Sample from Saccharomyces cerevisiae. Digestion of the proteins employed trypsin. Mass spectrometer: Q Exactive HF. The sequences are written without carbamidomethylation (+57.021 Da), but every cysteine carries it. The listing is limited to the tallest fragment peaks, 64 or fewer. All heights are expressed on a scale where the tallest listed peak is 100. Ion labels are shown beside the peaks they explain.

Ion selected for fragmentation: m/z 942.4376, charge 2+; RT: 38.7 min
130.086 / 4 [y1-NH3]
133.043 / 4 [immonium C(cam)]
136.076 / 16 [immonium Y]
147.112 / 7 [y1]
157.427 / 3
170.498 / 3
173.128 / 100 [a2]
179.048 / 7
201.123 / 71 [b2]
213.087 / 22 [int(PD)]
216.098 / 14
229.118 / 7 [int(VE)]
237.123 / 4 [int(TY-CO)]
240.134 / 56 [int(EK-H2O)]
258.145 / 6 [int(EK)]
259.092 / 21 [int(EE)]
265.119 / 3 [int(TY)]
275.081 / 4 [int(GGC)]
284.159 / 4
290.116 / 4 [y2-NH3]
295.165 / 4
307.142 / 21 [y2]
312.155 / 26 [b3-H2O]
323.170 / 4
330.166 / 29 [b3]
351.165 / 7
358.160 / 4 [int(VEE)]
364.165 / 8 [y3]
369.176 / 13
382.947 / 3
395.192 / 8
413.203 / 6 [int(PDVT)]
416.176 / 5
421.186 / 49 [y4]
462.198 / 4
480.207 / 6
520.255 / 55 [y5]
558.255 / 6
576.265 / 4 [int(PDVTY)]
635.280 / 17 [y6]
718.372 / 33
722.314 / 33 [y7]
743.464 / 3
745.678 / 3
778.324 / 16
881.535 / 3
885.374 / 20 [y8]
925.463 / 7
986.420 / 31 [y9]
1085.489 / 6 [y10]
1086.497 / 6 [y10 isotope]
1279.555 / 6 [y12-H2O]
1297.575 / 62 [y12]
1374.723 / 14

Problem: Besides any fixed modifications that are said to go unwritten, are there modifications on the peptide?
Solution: Modifications to report: none.

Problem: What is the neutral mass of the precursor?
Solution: 1882.861 Da, found by subtracting 1.00728 from the m/z and multiplying the difference by 2.

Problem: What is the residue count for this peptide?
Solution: Peptide length = 17 residues.

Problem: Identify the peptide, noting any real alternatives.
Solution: TVEEKPDVTYSDVGGCK, very strong

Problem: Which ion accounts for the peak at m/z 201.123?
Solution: m/z 201.123 is assigned as b2, that is, the first 2 residues (TV), charge 1+.